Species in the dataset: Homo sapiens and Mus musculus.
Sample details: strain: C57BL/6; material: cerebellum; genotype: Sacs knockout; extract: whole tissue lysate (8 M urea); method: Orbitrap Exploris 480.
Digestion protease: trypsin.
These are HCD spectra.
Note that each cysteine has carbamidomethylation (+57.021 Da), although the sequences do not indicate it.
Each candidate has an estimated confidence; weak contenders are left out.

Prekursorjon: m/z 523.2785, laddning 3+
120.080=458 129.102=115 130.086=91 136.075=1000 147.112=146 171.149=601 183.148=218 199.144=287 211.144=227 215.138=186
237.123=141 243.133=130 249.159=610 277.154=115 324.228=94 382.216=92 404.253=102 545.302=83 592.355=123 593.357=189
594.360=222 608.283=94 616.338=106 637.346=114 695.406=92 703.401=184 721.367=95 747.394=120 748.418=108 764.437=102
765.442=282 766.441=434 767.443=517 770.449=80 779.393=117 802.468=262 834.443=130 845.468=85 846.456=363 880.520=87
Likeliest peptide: FFTRESLAAIEQR
Chance of being right: 0.90
Modified residues: none
Calculated monoisotopic mass: 1566.8154 Da
Precursor mass error: -1.1 ppm
Intensity explained: 9%
Measured neutral mass: 1566.814 Da
Residues the ladder does not order: T3-A8, I10-R13
Interpreted peaks:
- imm. F, 120.080
- y4, 545.302
- y5, 616.338
- y11++, 637.346